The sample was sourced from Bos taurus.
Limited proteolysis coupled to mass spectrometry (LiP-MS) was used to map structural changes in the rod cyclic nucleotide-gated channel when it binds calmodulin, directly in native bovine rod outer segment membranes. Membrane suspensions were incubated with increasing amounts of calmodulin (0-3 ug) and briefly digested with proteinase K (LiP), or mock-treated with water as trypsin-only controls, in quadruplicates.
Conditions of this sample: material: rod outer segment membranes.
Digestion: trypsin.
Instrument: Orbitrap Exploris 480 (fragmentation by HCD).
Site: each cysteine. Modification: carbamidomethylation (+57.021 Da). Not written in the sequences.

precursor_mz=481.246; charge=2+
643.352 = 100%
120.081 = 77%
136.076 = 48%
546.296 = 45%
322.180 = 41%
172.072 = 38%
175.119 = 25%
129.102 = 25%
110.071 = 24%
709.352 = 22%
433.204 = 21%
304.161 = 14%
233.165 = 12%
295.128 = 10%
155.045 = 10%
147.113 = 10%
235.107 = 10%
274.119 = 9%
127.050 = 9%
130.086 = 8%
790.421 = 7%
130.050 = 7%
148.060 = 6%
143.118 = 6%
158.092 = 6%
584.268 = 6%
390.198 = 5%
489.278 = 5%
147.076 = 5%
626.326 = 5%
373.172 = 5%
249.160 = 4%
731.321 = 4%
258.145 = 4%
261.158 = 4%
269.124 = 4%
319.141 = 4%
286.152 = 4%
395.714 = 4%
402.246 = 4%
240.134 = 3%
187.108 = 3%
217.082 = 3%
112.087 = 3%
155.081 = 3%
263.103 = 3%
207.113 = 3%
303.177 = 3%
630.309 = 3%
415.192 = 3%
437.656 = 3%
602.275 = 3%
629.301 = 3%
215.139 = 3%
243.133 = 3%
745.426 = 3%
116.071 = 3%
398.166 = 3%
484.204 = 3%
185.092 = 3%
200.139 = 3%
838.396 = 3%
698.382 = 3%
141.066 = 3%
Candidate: GNFPGSVQR 99%
PTMs: none
Explained intensity: 53%
Bond coverage: 7 of 8
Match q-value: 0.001
Source protein: Retinal-specific phospholipid-transporting ATPase ABCA4 (ABCA4, F1MWM0)
Location: 2189-2197
Species: Bos taurus
Neutral mass: 960.477 Da
Peptide ends: one end was not made by the enzyme
Residues the ladder does not order: G1-N2
Assigned peaks: 175.119 (y1), 303.177 (y2), 402.246 (y3), 489.278 (y4), 546.296 (y5), 643.352 (y6), 322.180 (y6(2+)), 790.421 (y7), 395.714 (y7(2+)), 172.072 (b2), 319.141 (b3), 158.092 (y1-NH3), 286.152 (y2-NH3), 626.326 (y6-NH3), 155.045 (b2-NH3), 155.081 (internal-PG), 187.108 (internal-SV), 112.087 (R-NH3 immonium), 120.081 (F immonium)